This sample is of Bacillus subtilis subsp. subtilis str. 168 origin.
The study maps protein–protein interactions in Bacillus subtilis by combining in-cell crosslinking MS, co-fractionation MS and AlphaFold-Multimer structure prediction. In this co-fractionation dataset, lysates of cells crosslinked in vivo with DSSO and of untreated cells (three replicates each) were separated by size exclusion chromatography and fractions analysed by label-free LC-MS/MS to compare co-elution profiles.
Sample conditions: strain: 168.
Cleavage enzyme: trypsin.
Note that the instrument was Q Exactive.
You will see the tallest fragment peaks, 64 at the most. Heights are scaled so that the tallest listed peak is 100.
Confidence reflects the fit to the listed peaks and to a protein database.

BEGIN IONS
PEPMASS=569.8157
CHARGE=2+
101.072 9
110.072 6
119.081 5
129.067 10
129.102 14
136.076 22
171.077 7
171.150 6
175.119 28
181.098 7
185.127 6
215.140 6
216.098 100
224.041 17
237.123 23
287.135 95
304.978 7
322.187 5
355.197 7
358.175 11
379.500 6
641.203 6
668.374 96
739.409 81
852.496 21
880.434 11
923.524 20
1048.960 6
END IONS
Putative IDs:
1. TNAIAPGPIER (prob. 0.99)
PTMs: none
Calculated mass: 1137.6142 Da
Explained intensity: 70%
Protein match: Probable 2,4-dienoyl-CoA reductase [(2E)-enoyl-CoA-producing] (fadH, O34717)
Position in protein: 179-189
Taxon: Bacillus subtilis
Measured neutral mass: 1137.617 Da
Order taken from the database: T1-N2, P6-E10
What each peak is: y1 at 175.119; int(AI) at 185.127; b2 at 216.098; b3 at 287.135; y6 at 668.374; y7 at 739.409; y8 at 852.496; y9 at 923.524